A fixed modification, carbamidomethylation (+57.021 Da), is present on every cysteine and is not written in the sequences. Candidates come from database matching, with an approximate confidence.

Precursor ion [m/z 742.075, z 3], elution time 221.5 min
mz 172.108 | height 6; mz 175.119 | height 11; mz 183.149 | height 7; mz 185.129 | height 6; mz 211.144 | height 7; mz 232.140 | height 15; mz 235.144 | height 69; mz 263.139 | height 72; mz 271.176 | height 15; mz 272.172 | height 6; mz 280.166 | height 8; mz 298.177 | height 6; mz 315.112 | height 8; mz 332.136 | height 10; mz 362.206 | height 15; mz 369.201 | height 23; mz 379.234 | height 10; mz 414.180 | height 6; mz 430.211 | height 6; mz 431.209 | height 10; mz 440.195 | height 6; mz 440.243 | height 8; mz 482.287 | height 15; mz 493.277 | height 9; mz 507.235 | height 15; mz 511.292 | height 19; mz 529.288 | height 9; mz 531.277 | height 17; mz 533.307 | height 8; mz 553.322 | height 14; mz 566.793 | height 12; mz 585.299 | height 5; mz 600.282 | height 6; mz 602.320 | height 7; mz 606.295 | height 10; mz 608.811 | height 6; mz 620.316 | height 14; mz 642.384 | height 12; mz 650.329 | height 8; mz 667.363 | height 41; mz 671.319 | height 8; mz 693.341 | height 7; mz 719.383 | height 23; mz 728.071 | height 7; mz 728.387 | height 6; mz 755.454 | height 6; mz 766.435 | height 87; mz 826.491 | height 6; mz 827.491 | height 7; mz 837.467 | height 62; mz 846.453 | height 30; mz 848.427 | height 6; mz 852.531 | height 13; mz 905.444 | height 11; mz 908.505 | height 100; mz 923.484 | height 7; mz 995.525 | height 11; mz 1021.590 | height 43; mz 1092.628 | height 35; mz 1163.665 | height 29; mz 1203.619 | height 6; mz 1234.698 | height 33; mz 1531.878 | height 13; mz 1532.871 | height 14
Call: (+43.01)-VYVKCPSIAAAIAAVNALHGR 0.90; alternatively VYVK(+43.01)CPSIAAAIAAVNALHGR 0.10
Localization is not certain.
Mods: carbamylation on the N-terminus
Chemical formula: C98H162N30O27S
Matched intensity: 72%
Observed mass: 2223.203 Da
Assignments for the leading candidate:
| m/z | ion |
|---|---|
| 908.51 | y9 |
| 766.44 | y7 |
| 263.14 | int. YV |
| 235.14 | int. YV-28 |
| 837.47 | y8 |
| 1021.59 | y10 |
| 667.36 | y6 |
| 1092.63 | y11 |
| 1234.70 | y13 |
| 846.45 | y17^2 |
| 1163.67 | y12 |
| 369.20 | y3 |
| 511.29 | y10^2 |
| 531.28 | b9^2 |
| 232.14 | y2 |
| 482.29 | y4 |
| 1532.87 | y16 M+1 |
| 553.32 | y5 |
| 1531.88 | y16 |
| 566.79 | b10^2 |
| 175.12 | y1 |
| 280.17 | int. PSI-18 |
| 650.33 | y6-17 |
| 533.31 | b4 |
| 602.32 | b11^2 |
| 693.34 | b5 |
| 430.21 | b7-18^2 |
| 185.13 | int. IA |
| 1203.62 | b11 |
| 298.18 | int. PSI |

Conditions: Taxonomy: Homo sapiens. Sample details: strain: LoVo. Note that fragmentation was by HCD.